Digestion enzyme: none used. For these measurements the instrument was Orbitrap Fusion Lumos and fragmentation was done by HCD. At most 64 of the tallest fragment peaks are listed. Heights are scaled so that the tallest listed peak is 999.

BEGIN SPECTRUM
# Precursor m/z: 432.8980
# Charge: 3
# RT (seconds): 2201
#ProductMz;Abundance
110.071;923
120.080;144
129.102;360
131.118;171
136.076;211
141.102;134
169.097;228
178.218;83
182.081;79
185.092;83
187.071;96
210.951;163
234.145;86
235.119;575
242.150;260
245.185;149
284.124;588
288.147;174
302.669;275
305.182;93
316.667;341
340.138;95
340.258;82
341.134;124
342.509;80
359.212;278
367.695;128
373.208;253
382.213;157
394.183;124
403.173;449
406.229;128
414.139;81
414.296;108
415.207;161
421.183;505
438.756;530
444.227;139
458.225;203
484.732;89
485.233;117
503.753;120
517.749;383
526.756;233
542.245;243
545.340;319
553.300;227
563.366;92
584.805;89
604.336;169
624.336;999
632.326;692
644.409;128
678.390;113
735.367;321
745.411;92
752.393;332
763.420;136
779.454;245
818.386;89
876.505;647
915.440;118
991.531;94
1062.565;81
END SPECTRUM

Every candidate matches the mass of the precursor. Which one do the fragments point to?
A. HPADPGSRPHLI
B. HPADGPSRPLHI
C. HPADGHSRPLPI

It's A: HPADPGSRPHLI.

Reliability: 0.99
Peak assignments: 110.071: imm. H, 235.119: b2, 245.185: y2, 284.124: PAD internal, 288.147: b3-18, 403.173: b4-18, 421.183: b4, 438.756: y8^2, 458.225: b9^2, 517.749: b10-18^2, 526.756: b10^2, 632.326: PGSRPH internal, 779.454: y7, 818.386: b8, 876.505: y8, 915.440: b9, 991.531: y9, 1062.565: y10